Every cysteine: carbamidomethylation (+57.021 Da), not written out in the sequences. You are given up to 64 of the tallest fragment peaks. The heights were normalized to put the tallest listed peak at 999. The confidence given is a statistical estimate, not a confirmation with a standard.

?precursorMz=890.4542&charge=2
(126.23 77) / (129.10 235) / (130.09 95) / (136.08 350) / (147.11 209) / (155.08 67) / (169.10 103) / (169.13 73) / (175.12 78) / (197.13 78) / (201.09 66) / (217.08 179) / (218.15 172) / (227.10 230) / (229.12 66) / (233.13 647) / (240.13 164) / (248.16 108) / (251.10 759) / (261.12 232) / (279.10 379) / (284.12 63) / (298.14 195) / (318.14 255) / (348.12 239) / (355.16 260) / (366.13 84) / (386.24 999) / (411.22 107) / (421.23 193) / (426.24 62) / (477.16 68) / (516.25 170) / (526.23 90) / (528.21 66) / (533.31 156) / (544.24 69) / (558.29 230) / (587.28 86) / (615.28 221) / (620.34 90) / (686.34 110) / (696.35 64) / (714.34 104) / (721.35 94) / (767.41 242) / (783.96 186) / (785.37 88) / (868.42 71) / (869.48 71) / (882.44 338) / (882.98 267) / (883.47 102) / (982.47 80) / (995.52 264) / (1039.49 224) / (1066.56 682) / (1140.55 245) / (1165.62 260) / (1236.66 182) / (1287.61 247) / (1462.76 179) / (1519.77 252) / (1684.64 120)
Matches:
1. PYGPEAVALDFSFPAAK (near certain, 99%)
PTMs: none
Formula: C85H122N18O24
Intensity explained: 62%
Protein: Glucosidase II subunit alpha (GCS2alpha, Q7KMM4)
Organism: Drosophila melanogaster
Measured neutral mass: 1778.894 Da
Order taken from the database: P1-Y2, P4-E5, P14-A15
Matched peaks:
m/z 386.24: y4
m/z 1066.56: y10
m/z 233.13: a2
m/z 136.08: immonium Y
m/z 882.44: y8
m/z 995.52: y9
m/z 1165.62: y11
m/z 355.16: int(GPEA)
m/z 318.14: b3
m/z 1519.77: y15
m/z 767.41: y7
m/z 129.10: y1-H2O
m/z 261.12: b2
m/z 227.10: int(PE)
m/z 615.28: b6
m/z 147.11: y1
m/z 298.14: int(PEA)
m/z 1236.66: y12
m/z 1462.76: y14
m/z 218.15: y2
m/z 516.25: a5
m/z 240.13: int(PAA)
m/z 533.31: y5
m/z 714.34: b7
m/z 169.10: int(PA)
m/z 130.09: y1-NH3
m/z 526.23: b5-H2O
m/z 620.34: y6
m/z 587.28: a6
m/z 544.24: b5
m/z 155.08: int(GP)
m/z 229.12: int(LD)
m/z 201.09: int(EA)
m/z 284.12: int(GPE)

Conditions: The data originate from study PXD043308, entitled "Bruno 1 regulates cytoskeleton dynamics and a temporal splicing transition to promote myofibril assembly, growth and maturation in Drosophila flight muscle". This one is from Drosophila melanogaster. Digestion enzyme: trypsin. Acquisition details: instrument Q Exactive HF, fragmentation HCD.